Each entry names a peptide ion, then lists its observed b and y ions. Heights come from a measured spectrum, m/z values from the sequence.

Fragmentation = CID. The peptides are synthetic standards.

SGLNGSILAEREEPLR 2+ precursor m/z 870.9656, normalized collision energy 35
(258.14 | 11) "b3"
(288.20 | 11) "y2"
(372.19 | 16) "b4"
(385.26 | 701) "y3"
(429.21 | 29) "b5"
(500.26 | 35) "y8(2+)"
(514.30 | 380) "y4"
(516.24 | 41) "b6"
(556.81 | 66) "y9(2+)"
(613.35 | 66) "y10(2+)"
(614.32 | 17) "b12(2+)"
(629.33 | 27) "b7"
(643.34 | 244) "y5"
(656.86 | 79) "y11(2+)"
(685.38 | 174) "y12(2+)"
(727.37 | 17) "b14(2+)"
(742.40 | 105) "y13(2+)"
(742.41 | 105) "b8"
(798.94 | 68) "y14(2+)"
(799.44 | 379) "y6"
(813.45 | 49) "b9"
(827.45 | 68) "y15(2+)"
(928.48 | 35) "y7"
(942.49 | 34) "b10"
(999.52 | 48) "y8"
(1098.59 | 126) "b11"
(1112.61 | 41) "y9"
(1225.69 | 13) "y10"
(1227.63 | 516) "b12"
(1312.72 | 23) "y11"
(1356.68 | 999) "b13"
(1369.74 | 6) "y12"
(1453.73 | 13) "b14"
(1483.79 | 9) "y13"
(1566.81 | 258) "b15"
(1596.87 | 3) "y14"

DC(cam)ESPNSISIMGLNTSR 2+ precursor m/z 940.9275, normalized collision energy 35
(276.06 | 20) "b2"
(363.20 | 24) "y3"
(405.11 | 23) "b3"
(446.24 | 4) "y8(2+)"
(477.24 | 150) "y4"
(492.14 | 77) "b4"
(546.30 | 5) "y10(2+)"
(589.19 | 21) "b5"
(590.33 | 54) "y5"
(646.84 | 15) "y12(2+)"
(647.35 | 459) "y6"
(695.36 | 96) "y13(2+)"
(703.24 | 31) "b6"
(738.88 | 60) "y14(2+)"
(778.39 | 425) "y7"
(790.27 | 53) "b7"
(803.40 | 38) "y15(2+)"
(883.41 | 18) "y16(2+)"
(891.47 | 144) "y8"
(903.35 | 426) "b8"
(978.50 | 999) "y9"
(990.38 | 63) "b9"
(1091.59 | 83) "y10"
(1103.47 | 131) "b10"
(1178.62 | 94) "y11"
(1234.51 | 167) "b11"
(1291.53 | 45) "b12"
(1292.66 | 15) "y12"
(1389.72 | 329) "y13"
(1404.61 | 160) "b13"
(1476.75 | 110) "y14"
(1518.66 | 26) "b14"
(1605.79 | 27) "y15"
(1619.70 | 23) "b15"
(1706.74 | 30) "b16"

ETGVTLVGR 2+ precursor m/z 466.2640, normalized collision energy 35
(175.12 | 30) "y1"
(222.65 | 2) "y4(2+)"
(231.10 | 35) "b2"
(232.14 | 531) "y2"
(273.17 | 6) "y5(2+)"
(288.12 | 19) "b3"
(322.71 | 13) "y6(2+)"
(331.21 | 413) "y3"
(351.22 | 65) "y7(2+)"
(387.19 | 86) "b4"
(401.74 | 11) "y8(2+)"
(444.29 | 277) "y4"
(488.24 | 16) "b5"
(545.34 | 999) "y5"
(601.32 | 28) "b6"
(644.41 | 22) "y6"
(700.39 | 23) "b7"
(701.43 | 115) "y7"
(757.41 | 7) "b8"
(802.48 | 5) "y8"

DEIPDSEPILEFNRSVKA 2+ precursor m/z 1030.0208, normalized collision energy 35
(317.22 | 4) "y3"
(358.16 | 11) "b3"
(404.25 | 7) "y4"
(455.21 | 6) "b4"
(532.30 | 4) "y9(2+)"
(560.35 | 20) "y5"
(570.24 | 5) "b5"
(637.37 | 50) "y11(2+)"
(657.27 | 17) "b6"
(674.39 | 43) "y6"
(701.89 | 20) "y12(2+)"
(745.40 | 388) "y13(2+)"
(786.32 | 38) "b7"
(802.92 | 11) "y14(2+)"
(821.46 | 139) "y7"
(828.40 | 10) "b14(2+)"
(851.44 | 999) "y15(2+)"
(871.92 | 9) "b15(2+)"
(883.37 | 8) "b8"
(907.99 | 302) "y16(2+)"
(921.45 | 20) "b16(2+)"
(950.51 | 118) "y8"
(972.51 | 425) "y17(2+)"
(985.50 | 35) "b17(2+)"
(996.45 | 24) "b9"
(1063.59 | 100) "y9"
(1109.54 | 18) "b10"
(1176.67 | 19) "y10"
(1238.58 | 25) "b11"
(1273.73 | 413) "y11"
(1385.65 | 17) "b12"
(1402.77 | 37) "y12"
(1489.80 | 53) "y13"
(1499.69 | 3) "b13"
(1604.83 | 13) "y14"
(1655.79 | 12) "b14"
(1701.88 | 95) "y15"
(1742.82 | 7) "b15"
(1814.96 | 5) "y16"
(1841.89 | 59) "b16"

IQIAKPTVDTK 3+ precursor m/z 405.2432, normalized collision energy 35
(147.11 | 5) "y1"
(182.10 | 1) "y3(2+)"
(242.15 | 240) "b2"
(248.16 | 290) "y2"
(277.69 | 4) "b5(2+)"
(326.21 | 1) "b6(2+)"
(330.68 | 20) "y6(2+)"
(355.23 | 45) "b3"
(363.19 | 5) "y3"
(376.74 | 3) "b7(2+)"
(394.73 | 21) "y7(2+)"
(426.27 | 14) "b4"
(430.25 | 69) "y8(2+)"
(462.26 | 4) "y4"
(483.78 | 180) "b9(2+)"
(486.79 | 999) "y9(2+)"
(534.31 | 4) "b10(2+)"
(550.82 | 169) "y10(2+)"
(554.37 | 4) "b5"
(563.30 | 3) "y5"
(651.42 | 1) "b6"
(660.36 | 43) "y6"
(752.47 | 1) "b7"
(788.45 | 3) "y7"
(851.53 | 1) "b8"
(859.49 | 2) "y8"
(966.56 | 1) "b9"

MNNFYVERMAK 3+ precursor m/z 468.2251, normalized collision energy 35
(147.11 | 7) "y1"
(175.10 | 6) "y3(2+)"
(218.15 | 8) "y2"
(246.09 | 86) "b2"
(253.15 | 18) "y4(2+)"
(317.67 | 11) "y5(2+)"
(349.19 | 5) "y3"
(360.13 | 26) "b3"
(367.20 | 51) "y6(2+)"
(448.74 | 101) "y7(2+)"
(505.29 | 13) "y4"
(507.20 | 22) "b4"
(527.74 | 13) "b8(2+)"
(579.29 | 527) "y9(2+)"
(593.26 | 12) "b9(2+)"
(628.78 | 211) "b10(2+)"
(634.33 | 18) "y5"
(636.31 | 999) "y10(2+)"
(670.27 | 8) "b5"
(733.40 | 40) "y6"
(769.33 | 3) "b6"
(896.47 | 9) "y7"
(898.38 | 3) "b7"
(1043.53 | 1) "y8"
(1054.48 | 2) "b8"
(1157.58 | 1) "y9"
(1185.52 | 1) "b9"

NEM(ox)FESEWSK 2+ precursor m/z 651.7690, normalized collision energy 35
(234.14 | 163) "y2"
(244.09 | 191) "b2"
(318.65 | 2) "y5(2+)"
(391.13 | 374) "b3"
(420.22 | 327) "y3"
(456.71 | 7) "y7(2+)"
(530.23 | 238) "y8(2+)"
(538.20 | 154) "b4"
(549.27 | 203) "y4"
(594.75 | 201) "y9(2+)"
(636.30 | 824) "y5"
(667.24 | 212) "b5"
(754.27 | 70) "b6"
(765.34 | 577) "y6"
(883.31 | 111) "b7"
(912.41 | 999) "y7"
(1059.45 | 828) "y8"
(1069.39 | 170) "b8"
(1156.43 | 92) "b9"
(1188.49 | 8) "y9"

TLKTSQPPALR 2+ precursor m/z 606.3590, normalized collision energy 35
(175.12 | 12) "y1"
(215.14 | 18) "b2"
(266.16 | 3) "b5(2+)"
(277.18 | 1) "y5(2+)"
(288.20 | 9) "y2"
(330.19 | 1) "b6(2+)"
(341.21 | 4) "y6(2+)"
(343.23 | 86) "b3"
(359.24 | 13) "y3"
(378.72 | 1) "b7(2+)"
(427.24 | 22) "b8(2+)"
(444.28 | 165) "b4"
(456.29 | 52) "y4"
(499.29 | 999) "y9(2+)"
(531.31 | 82) "b5"
(553.35 | 973) "y5"
(555.84 | 109) "y10(2+)"
(659.37 | 413) "b6"
(681.40 | 146) "y6"
(756.43 | 21) "b7"
(768.44 | 476) "y7"
(853.48 | 12) "b8"
(869.48 | 792) "y8"
(924.51 | 8) "b9"
(997.58 | 119) "y9"
(1037.60 | 44) "b10"

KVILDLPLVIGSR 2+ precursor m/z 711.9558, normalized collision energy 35
(228.17 | 32) "b2"
(262.15 | 7) "y2"
(319.17 | 48) "y3"
(341.25 | 87) "b3"
(371.23 | 4) "y7(2+)"
(390.25 | 7) "b7(2+)"
(432.26 | 98) "y4"
(454.34 | 150) "b4"
(485.29 | 8) "y9(2+)"
(496.33 | 6) "b9(2+)"
(531.32 | 53) "y5"
(569.37 | 241) "b5"
(581.38 | 15) "b11(2+)"
(598.37 | 39) "y11(2+)"
(644.41 | 31) "y6"
(647.91 | 27) "y12(2+)"
(682.45 | 408) "b6"
(741.46 | 999) "y7"
(779.50 | 16) "b7"
(854.55 | 533) "y8"
(892.59 | 29) "b8"
(969.57 | 653) "y9"
(991.66 | 74) "b9"
(1082.66 | 468) "y10"
(1104.74 | 86) "b10"
(1161.76 | 14) "b11"
(1195.74 | 553) "y11"
(1248.79 | 16) "b12"
(1294.81 | 190) "y12"